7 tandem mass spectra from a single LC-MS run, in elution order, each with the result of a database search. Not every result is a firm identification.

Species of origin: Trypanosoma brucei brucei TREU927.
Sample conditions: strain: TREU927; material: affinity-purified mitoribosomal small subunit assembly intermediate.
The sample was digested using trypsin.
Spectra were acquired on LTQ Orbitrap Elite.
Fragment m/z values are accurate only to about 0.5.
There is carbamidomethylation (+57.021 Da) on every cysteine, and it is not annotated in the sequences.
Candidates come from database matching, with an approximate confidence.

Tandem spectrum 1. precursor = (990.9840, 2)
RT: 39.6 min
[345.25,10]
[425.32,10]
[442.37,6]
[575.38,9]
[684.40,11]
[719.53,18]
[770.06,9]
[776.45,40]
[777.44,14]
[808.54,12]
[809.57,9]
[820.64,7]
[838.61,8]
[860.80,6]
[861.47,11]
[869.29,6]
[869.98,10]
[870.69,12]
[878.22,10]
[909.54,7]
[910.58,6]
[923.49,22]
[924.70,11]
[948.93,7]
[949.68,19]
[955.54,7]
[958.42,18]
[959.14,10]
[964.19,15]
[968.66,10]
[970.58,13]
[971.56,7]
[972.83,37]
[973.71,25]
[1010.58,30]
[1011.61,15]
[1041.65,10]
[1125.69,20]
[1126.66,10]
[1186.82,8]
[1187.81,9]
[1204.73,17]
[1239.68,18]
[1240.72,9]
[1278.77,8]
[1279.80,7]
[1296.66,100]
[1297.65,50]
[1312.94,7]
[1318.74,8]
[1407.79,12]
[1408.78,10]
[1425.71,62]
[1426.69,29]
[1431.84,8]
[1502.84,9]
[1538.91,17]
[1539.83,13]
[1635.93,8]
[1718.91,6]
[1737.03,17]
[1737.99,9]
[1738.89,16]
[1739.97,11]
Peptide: LQSLLEGNDSFGGSTETPK with an M+1 precursor 99%
Modified residues: none
Share of listed intensity explained: 71%
Backbone bonds with an ion: 14 of 18
Fragment annotation: {"345.25": "y3", "425.32": "b4-NH3", "442.37": "b4", "575.38": "y5", "684.40": "b6", "719.53": "y7", "770.06": "y15²⁺", "776.45": "y8", "777.44": "y8 isotope", "838.61": "b8-NH3", "869.98": "y17²⁺", "923.49": "y9", "970.58": "b9", "971.56": "b9 isotope", "1010.58": "y10", "1011.61": "y10 isotope", "1125.69": "y11", "1126.66": "y11 isotope", "1186.82": "b11-H2O", "1204.73": "b11", "1239.68": "y12", "1240.72": "y12 isotope", "1278.77": "y13-H2O", "1279.80": "y13-H2O isotope", "1296.66": "y13", "1297.65": "y13 isotope", "1318.74": "b13", "1407.79": "y14-H2O", "1408.78": "y14-H2O isotope", "1425.71": "y14", "1426.69": "y14 isotope", "1538.91": "y15", "1539.83": "y15 isotope", "1635.93": "b16", "1718.91": "b17-H2O", "1737.03": "b17", "1737.99": "b17 isotope", "1738.89": "y17", "1739.97": "y17 isotope"}

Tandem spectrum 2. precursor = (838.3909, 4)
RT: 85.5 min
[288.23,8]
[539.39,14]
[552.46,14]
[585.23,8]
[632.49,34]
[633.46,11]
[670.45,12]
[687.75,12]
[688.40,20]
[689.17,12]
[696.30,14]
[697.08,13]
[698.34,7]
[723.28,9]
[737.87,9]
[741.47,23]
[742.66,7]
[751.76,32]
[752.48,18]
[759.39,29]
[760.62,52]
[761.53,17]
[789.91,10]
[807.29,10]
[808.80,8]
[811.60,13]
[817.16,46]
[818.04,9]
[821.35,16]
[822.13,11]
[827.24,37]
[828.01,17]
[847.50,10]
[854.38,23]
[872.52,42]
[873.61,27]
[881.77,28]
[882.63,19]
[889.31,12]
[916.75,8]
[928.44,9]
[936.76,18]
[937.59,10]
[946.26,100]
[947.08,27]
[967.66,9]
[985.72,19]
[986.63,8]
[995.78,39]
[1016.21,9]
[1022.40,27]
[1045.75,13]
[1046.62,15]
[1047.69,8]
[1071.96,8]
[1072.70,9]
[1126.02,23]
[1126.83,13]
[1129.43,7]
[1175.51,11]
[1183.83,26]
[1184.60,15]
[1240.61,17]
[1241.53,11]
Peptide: TWEEAAAILDCTVEELQQCN[Deamidated]GHAALTYQK 90%
Modified residues: deamidation on N20
Share of listed intensity explained: 53%
Backbone bonds with an ion: 14 of 28
Fragment annotation: {"288.23": "b2", "539.39": "y4", "552.46": "y10²⁺", "632.49": "y11²⁺", "670.45": "b6-H2O", "688.40": "b6", "741.47": "b7-H2O", "742.66": "b7-H2O isotope", "759.39": "b7", "760.62": "y13²⁺", "817.16": "y14²⁺", "827.24": "y21³⁺", "872.52": "b8", "873.61": "b8 isotope", "881.77": "y15²⁺", "916.75": "b16²⁺", "946.26": "y16²⁺", "967.66": "b9-H2O", "985.72": "b9", "995.78": "y17²⁺", "1126.02": "y19²⁺", "1183.83": "y20²⁺"}

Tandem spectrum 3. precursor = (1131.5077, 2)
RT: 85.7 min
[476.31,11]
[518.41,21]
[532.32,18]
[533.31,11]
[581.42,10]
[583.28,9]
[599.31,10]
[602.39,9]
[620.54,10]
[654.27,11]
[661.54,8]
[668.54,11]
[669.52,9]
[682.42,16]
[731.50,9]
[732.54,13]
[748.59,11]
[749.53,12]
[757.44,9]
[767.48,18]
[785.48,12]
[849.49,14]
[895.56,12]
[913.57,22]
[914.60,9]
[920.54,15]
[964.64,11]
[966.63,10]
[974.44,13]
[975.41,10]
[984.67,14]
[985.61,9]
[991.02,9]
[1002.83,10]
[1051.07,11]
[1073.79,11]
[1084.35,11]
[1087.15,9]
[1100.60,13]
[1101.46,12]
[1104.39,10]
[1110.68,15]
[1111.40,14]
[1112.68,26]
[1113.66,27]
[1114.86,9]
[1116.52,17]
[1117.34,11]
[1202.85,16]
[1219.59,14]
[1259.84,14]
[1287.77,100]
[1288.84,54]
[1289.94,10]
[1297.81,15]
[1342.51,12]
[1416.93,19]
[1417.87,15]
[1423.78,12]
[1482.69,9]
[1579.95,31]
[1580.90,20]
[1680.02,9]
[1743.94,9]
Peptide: CCDFVYEPLLDAMEPVFR with an M+1 precursor 99%
Modified residues: only the fixed ones
Share of listed intensity explained: 41%
Backbone bonds with an ion: 9 of 17
Fragment annotation: {"518.41": "y4", "583.28": "b4", "654.27": "a5", "682.42": "b5", "849.49": "y7", "913.57": "y15²⁺", "964.64": "y8", "974.44": "b7", "975.41": "b7 isotope", "1051.07": "y17²⁺", "1287.77": "y11", "1288.84": "y11 isotope", "1297.81": "b10", "1416.93": "y12", "1417.87": "y12 isotope", "1579.95": "y13", "1580.90": "y13 isotope", "1743.94": "b14"}

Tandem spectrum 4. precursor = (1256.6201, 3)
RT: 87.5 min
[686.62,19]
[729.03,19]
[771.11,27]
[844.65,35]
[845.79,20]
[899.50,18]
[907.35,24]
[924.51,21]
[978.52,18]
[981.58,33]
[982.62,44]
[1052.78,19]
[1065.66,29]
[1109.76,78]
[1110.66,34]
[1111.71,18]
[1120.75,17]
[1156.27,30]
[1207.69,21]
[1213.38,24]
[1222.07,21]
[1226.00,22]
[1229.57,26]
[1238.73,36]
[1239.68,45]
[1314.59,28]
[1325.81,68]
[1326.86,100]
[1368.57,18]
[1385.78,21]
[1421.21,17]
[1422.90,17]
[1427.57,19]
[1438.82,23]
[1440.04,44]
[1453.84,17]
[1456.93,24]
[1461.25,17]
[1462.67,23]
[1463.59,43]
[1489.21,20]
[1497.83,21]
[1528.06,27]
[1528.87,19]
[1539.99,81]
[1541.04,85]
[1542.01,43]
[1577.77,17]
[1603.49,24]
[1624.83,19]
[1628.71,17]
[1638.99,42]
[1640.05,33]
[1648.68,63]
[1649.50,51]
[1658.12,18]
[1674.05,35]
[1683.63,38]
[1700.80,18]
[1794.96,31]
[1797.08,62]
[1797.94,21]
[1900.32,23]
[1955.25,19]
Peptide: ERGEPPEEVCMAAATALCGVVTLSEGAHSAAVLLDR with an M+1 precursor 90%
Modified residues: only the fixed ones
Share of listed intensity explained: 53%
Backbone bonds with an ion: 20 of 35
Fragment annotation: {"686.62": "y6", "729.03": "b13²⁺", "844.65": "y8", "845.79": "y8 isotope", "907.35": "b17²⁺ or b8-NH3", "924.51": "b8", "981.58": "y9", "1052.78": "y10", "1109.76": "y11", "1110.66": "y11 isotope", "1120.75": "y22²⁺", "1156.27": "y23²⁺ or b22-H2O²⁺", "1222.07": "b23²⁺", "1238.73": "y12", "1314.59": "b11", "1325.81": "y13", "1368.57": "b12-NH3", "1385.78": "b12", "1438.82": "y14", "1462.67": "b28²⁺", "1539.99": "y15", "1541.04": "b30²⁺", "1628.71": "b15", "1638.99": "y16", "1640.05": "y16 isotope", "1648.68": "y32²⁺", "1674.05": "b33-H2O²⁺", "1794.96": "y18", "1797.08": "b35²⁺", "1955.25": "y19"}

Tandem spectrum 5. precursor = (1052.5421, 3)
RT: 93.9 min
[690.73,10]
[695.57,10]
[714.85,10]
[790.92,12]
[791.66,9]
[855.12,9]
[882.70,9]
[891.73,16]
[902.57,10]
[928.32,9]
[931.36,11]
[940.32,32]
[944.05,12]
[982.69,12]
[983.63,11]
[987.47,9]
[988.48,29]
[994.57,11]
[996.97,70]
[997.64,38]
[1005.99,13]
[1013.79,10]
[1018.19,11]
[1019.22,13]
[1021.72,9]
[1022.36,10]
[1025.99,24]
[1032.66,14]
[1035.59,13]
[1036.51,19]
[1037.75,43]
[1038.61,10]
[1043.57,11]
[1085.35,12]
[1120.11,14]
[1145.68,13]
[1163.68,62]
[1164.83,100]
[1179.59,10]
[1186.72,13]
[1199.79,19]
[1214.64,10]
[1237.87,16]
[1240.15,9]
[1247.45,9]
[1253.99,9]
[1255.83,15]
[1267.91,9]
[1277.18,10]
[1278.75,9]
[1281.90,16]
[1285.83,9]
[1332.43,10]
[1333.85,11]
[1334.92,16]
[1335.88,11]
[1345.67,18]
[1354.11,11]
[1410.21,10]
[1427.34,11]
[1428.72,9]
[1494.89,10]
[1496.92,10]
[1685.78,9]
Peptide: DAENLAAMHAELILDTLGIPIYTDSALQR with an M+1 precursor 15%; DAEN[Deamidated]LAAMHAELILDTLGIPIYTDSALQR 10%
Fragment annotation, taking the likeliest candidate: {"855.12": "b16²⁺", "902.57": "b17-H2O²⁺", "940.32": "b18²⁺", "996.97": "b19²⁺", "1145.68": "y10-H2O", "1163.68": "y10", "1333.85": "y12", "1334.92": "b25²⁺", "1428.72": "y13-H2O"}

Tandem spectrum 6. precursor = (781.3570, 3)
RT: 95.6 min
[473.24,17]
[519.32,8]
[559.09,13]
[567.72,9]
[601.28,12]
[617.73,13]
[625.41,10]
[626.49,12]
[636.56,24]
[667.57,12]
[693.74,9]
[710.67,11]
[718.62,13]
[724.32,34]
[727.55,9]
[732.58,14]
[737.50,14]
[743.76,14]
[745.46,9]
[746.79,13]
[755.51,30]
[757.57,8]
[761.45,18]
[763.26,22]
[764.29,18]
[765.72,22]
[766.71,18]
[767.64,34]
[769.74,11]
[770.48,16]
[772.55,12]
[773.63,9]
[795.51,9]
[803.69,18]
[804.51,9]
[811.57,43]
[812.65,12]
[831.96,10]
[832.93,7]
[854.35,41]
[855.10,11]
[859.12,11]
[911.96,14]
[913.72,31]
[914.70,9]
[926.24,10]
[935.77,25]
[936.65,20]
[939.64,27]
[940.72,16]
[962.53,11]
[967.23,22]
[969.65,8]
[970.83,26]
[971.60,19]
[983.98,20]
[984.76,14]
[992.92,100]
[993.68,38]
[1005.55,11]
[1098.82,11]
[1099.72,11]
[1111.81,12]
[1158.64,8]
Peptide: no confident match

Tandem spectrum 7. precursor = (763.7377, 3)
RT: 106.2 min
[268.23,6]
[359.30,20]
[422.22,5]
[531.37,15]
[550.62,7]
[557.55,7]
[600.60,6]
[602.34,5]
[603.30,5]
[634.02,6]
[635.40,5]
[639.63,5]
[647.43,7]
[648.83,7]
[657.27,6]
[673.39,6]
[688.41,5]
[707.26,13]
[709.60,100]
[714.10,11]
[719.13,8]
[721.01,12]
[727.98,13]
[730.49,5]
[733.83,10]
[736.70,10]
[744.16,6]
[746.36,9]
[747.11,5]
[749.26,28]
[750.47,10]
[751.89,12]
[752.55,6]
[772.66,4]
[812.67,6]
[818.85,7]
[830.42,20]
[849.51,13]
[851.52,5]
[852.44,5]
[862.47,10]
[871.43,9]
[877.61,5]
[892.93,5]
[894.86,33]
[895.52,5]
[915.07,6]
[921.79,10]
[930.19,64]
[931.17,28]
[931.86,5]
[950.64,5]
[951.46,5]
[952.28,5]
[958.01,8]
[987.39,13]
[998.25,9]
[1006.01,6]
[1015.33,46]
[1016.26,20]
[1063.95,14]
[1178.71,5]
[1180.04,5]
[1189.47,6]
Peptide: unassigned